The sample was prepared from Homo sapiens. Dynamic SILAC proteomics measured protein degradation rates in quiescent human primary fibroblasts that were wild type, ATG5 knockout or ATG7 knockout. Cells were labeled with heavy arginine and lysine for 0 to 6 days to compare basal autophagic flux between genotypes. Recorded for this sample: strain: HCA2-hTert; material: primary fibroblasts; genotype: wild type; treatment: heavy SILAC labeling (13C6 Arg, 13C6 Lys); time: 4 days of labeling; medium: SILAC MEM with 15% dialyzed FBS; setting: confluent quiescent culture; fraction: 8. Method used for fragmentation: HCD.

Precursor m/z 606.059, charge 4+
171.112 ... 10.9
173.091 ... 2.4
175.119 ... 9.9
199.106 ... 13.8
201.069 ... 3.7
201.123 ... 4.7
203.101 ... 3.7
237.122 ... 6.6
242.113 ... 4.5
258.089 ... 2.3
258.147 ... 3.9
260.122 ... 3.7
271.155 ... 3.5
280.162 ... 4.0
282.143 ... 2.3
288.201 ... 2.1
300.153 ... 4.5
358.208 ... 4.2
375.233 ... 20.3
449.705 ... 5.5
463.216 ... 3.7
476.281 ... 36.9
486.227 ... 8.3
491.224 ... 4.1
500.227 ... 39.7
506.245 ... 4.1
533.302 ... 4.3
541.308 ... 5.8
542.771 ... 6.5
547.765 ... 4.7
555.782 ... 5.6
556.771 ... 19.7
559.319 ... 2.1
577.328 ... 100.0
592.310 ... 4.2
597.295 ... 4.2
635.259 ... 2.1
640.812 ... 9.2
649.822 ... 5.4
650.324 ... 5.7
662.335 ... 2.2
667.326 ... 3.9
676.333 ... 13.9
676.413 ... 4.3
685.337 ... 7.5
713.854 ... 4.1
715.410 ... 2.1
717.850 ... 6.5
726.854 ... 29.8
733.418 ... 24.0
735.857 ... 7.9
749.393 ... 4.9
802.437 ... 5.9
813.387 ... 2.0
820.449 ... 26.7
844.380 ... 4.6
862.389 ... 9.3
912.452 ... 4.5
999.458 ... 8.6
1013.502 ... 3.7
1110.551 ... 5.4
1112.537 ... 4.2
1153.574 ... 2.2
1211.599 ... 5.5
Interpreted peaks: a_2 171.112, int AT 173.091, y_1 175.119, b_2 199.106, int VT 201.123, int TT 203.101, int SAT-18 242.113, int SAT 260.122, y_5-18(2+) 280.162, b_3-18 282.143, y_2 288.201, b_3 300.153, y_3-17 358.208, y_3 375.233, b_4 463.216, y_4 476.281, b_9-18(2+) 491.224, b_9(2+) 500.227, b_10-18(2+) 547.765, b_10(2+) 556.771, y_5-18 559.319, y_5 577.328, b_11-18(2+) 597.295, b_6 635.259, b_12-18(2+) 640.812, b_12(2+) 649.822, b_12(2+) isotope 650.324, b_13-18(2+) 676.333, b_13(2+) 685.337, y_7-18 715.410, b_14-18(2+) 726.854, y_7 733.418, b_14(2+) 735.857, y_8-18 802.437, y_8 820.449, b_8-18 844.380, b_8 862.389, b_9 999.458, b_10 1112.537, b_11 1211.599
Matches:
1. TPTYGDLNHLVSATMSGVTTSLR [99%]
Chemical formula: C103H169N29O36S
Calculated mass: 2420.2006 Da
Observed mass: 2420.207 Da
Order not shown by the fragments: T1-P2, G5-D6, L7-N8, G17-V18